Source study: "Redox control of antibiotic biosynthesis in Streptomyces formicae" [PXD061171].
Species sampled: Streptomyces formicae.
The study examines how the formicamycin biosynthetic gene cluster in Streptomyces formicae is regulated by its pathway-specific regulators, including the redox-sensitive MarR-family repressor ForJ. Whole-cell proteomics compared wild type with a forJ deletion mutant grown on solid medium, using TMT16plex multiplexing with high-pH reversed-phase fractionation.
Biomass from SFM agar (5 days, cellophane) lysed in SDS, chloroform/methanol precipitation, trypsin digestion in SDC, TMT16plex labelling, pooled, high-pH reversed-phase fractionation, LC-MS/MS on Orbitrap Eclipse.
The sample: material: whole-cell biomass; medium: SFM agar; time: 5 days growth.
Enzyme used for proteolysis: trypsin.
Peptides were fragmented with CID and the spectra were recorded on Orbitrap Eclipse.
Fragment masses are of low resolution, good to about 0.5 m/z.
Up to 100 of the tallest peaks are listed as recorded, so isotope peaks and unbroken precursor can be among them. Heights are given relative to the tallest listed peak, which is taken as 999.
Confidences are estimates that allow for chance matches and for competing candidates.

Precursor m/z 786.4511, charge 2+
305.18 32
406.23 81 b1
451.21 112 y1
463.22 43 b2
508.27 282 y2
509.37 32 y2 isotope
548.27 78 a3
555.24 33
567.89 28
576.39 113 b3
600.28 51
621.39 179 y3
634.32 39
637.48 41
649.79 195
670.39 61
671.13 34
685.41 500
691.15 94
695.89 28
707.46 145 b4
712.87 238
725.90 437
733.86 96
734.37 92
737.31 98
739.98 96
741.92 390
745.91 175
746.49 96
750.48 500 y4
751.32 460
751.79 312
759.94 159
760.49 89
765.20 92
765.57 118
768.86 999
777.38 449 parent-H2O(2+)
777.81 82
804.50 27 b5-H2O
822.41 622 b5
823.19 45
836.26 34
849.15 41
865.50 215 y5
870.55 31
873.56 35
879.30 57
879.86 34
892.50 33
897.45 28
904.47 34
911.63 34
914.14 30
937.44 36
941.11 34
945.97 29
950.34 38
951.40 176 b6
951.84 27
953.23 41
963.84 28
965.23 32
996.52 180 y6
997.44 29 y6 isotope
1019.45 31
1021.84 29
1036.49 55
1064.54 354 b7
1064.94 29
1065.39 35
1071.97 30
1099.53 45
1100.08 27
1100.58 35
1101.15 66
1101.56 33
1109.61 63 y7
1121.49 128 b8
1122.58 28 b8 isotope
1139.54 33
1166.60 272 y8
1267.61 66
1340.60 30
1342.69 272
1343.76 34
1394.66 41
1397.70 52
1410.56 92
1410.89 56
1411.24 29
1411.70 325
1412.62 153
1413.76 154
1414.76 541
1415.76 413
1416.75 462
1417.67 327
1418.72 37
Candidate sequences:
1. (tmtpro)-TGLMDELGK(tmtpro)	99%
Modified residues: a TMTpro tag on the N-terminus and a TMTpro tag on K9
Elemental formula: C56[13C]14H120N12[15N]4O21S
Share of listed intensity explained: 30%
Bond coverage: 8 of 8
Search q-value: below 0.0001
Source protein: Signal recognition particle receptor FtsY (ftsY, A0A291QGP8)
Precursor neutral mass: 1570.888 Da
Residues the ladder does not order: none